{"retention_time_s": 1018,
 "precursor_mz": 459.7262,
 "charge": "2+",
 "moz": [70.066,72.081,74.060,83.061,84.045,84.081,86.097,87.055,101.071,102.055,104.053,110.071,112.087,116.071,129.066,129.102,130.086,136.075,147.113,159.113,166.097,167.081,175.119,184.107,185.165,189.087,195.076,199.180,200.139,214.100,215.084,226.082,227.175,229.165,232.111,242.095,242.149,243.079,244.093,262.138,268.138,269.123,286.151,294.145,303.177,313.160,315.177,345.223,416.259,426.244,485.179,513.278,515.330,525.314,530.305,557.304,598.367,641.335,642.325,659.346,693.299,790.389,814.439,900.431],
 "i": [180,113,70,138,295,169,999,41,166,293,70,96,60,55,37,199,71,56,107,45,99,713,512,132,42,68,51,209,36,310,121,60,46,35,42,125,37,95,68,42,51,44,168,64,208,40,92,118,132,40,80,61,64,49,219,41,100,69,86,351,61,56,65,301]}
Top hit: QMENIQR
Assignment confidence: near certain, 99%
Modifications: none
Molecular formula: C36H63N13O13S
Theoretical neutral mass: 917.4389 Da
Error: -1.1 ppm
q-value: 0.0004
Neutral mass: 917.438 Da
Order not shown by the fragments: none
Interpreted peaks: 175.12 -> y1 | 303.18 -> y2 | 416.26 -> y3 | 530.31 -> y4 | 659.35 -> y5 | 790.39 -> y6 | 286.15 -> y2-NH3 | 513.28 -> y4-NH3 | 641.34 -> y5-H2O | 642.33 -> y5-NH3 | 242.10 -> b2-H2O | 243.08 -> b2-NH3 | 485.18 -> b4-H2O | 101.07 -> a1 | 232.11 -> a2 | 84.05 -> imm(E-H2O) | 86.10 -> imm(L/I) | 87.06 -> imm(N) | 102.06 -> imm(E) | 104.05 -> imm(M) | 112.09 -> imm(R-NH3)

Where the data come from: The biological material was derived from Schistosoma mansoni. Conditions of this sample: material: male head; time: adult, 45 days after mouse infection; sex: male. Protease used: trypsin.